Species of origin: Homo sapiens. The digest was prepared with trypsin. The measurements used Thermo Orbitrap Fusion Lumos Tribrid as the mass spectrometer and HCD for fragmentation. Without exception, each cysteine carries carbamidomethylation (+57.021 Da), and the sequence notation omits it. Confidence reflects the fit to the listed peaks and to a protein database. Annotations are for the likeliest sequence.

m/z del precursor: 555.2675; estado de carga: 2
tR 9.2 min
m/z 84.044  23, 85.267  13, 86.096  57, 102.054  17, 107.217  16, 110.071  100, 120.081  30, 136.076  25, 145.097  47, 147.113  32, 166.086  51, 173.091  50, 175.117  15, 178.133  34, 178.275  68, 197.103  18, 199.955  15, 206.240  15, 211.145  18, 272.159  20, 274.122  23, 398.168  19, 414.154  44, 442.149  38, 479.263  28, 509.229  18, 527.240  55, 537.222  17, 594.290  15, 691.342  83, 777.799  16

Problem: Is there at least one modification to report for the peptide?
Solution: Yep: oxidation on M4.

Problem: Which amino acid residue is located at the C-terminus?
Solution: Lysine, K.

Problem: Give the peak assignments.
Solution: [(84.044, "imm(Q-NH3)"), (120.081, "imm(F)"), (145.097, "a(2)"), (147.113, "y(1)"), (173.091, "b(2)"), (272.159, "b(3)"), (398.168, "internal PDGQ"), (479.263, "y(4)"), (594.290, "y(5)"), (691.342, "y(6)")]

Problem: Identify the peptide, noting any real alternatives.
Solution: TAVM[Oxidation]PDGQFK [99%]